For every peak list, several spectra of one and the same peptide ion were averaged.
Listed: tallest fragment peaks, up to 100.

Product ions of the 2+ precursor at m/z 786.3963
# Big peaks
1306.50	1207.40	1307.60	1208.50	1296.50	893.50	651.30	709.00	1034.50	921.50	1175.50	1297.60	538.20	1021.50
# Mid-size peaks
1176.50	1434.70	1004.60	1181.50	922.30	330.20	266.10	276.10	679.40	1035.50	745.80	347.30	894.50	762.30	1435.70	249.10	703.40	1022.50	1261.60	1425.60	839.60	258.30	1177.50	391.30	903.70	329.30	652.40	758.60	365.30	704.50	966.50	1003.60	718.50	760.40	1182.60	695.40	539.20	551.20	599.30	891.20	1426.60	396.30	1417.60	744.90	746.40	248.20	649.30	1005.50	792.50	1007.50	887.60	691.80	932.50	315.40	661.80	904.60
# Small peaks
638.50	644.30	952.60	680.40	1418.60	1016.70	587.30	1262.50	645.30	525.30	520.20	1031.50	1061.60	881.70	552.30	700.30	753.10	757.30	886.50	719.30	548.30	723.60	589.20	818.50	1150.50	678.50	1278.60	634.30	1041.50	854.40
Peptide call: HQVWQIEIFDEK
ID confidence: 99%
Modified residues: none | Molecular formula: C73H106N18O21 | Monoisotopic mass: 1570.7780 Da | Share of listed intensity explained: 65% | Bond coverage: 11 of 11
Annotation:
276.10 → y2
538.20 → y4
651.30 → y5
893.50 → y7
1021.50 → y8
1207.40 → y9
1306.50 → y10
1434.70 → y11
266.10 → b2
365.30 → b3
551.20 → b4
679.40 → b5
792.50 → b6
921.50 → b7
1034.50 → b8
1181.50 → b9
1296.50 → b10
1425.60 → b11
520.20 → y4-H2O
634.30 → y5-NH3
762.30 → y6-H2O
1417.60 → y11-NH3
709.00 → y11-H2O^2+
248.20 → b2-H2O
249.10 → b2-NH3
1278.60 → b10-H2O
539.20 → y4 M+1
652.40 → y5 M+1
680.40 → b5 M+1
894.50 → y7 M+1
1022.50 → y8 M+1
1035.50 → b8 M+1
1182.60 → b9 M+1
1208.50 → y9 M+1
1297.60 → b10 M+1
1307.60 → y10 M+1
1418.60 → y11-NH3 M+1
1426.60 → b11 M+1
1435.70 → y11 M+1

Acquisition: The sample material stems from Escherichia coli. Spectra were acquired by CID fragmentation. Low-resolution MS/MS; allow 0.5 m/z on fragment masses.